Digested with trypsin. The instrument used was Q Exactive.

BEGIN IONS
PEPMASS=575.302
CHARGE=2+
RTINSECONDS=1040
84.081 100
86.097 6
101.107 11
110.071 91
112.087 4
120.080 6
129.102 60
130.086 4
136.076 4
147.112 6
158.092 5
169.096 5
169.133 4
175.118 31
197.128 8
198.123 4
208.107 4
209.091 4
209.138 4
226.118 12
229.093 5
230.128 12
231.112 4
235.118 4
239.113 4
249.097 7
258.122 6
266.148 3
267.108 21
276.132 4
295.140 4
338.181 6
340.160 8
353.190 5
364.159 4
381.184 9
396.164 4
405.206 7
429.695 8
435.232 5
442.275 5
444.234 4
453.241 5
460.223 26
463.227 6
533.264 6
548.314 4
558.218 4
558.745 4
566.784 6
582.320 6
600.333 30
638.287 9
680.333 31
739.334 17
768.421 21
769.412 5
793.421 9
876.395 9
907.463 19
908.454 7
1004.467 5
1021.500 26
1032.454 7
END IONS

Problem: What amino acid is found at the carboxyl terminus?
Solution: R, arginine.

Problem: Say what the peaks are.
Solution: 175.118 = y1; 405.206 = y3; 533.264 = y4; 680.333 = y5; 793.421 = y6; 907.463 = y7; 1021.500 = y8; 158.092 = y1-NH3; 1004.467 = y8-NH3; 226.118 = b2-NH3; 340.160 = b3-NH3; 453.241 = b4-NH3; 101.107 = a1; 566.784 = prec-NH3 2+; 84.081 = immonium K-NH3; 86.097 = immonium L/I; 112.087 = immonium R-NH3; 120.080 = immonium F

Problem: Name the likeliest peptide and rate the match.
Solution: KNNIFQTER
Confidence in the match: secure, 99%

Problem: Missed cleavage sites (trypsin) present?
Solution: n = 1; after K1.

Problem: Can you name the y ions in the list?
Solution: y1, y3, y4, y5, y6, y7 and y8.

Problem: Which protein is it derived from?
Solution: Cupin type-2 domain-containing protein (NITMOv2_3236, A0A0K2GFA1), residues 19 to 27.

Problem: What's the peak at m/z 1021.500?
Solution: m/z 1021.500 is labelled y8, which refers to the last 8 residues (NNIFQTER), charge 1+.